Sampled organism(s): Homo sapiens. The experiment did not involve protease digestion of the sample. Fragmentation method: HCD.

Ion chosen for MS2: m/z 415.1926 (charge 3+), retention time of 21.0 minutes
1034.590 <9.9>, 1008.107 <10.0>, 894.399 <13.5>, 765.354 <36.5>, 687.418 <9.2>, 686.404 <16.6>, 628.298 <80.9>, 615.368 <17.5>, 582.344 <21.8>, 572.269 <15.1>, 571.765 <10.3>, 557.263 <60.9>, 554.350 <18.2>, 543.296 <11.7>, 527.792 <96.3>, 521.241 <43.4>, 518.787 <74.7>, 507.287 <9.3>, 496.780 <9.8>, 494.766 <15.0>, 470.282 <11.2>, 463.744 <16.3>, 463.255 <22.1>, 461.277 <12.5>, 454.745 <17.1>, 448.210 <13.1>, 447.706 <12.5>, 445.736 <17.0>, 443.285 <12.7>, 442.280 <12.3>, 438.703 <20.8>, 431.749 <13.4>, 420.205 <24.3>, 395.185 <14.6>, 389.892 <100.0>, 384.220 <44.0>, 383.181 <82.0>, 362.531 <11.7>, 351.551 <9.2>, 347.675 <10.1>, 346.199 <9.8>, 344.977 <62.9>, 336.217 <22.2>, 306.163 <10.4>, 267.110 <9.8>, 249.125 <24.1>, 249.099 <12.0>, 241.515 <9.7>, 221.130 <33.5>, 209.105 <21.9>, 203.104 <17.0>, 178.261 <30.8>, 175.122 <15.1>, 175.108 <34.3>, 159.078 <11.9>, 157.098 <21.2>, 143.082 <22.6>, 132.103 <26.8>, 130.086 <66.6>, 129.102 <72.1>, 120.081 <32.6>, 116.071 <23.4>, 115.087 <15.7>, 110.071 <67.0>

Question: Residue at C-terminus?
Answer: Arginine, written R.

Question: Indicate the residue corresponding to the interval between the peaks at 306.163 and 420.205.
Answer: The observed gap, 114.042, agrees with the residue mass of asparagine (N), 114.043.

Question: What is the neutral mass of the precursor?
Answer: 1242.556 Da = 3 × (m/z − 1.00728).

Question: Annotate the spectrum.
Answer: {"175.122": "y1", "306.163": "y2", "420.205": "y3", "557.263": "y4", "628.298": "y5", "765.354": "y6", "383.181": "y6++", "894.399": "y7", "447.706": "y7++", "521.241": "y8++", "571.765": "y9++", "203.104": "b2", "438.703": "y7-H2O++", "175.108": "a2", "110.071": "immonium H", "120.081": "immonium F", "448.210": "y7++ M+1"}

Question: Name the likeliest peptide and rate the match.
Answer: TTFEHAHNMR
Assignment confidence: 99%
Lower-ranked matches: none

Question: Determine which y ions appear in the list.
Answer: y1, y2, y3, y4, y5, y6, y7, y8 and y9.

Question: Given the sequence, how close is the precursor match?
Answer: That is an error of -0.3 ppm, since the calculated m/z is 415.1927.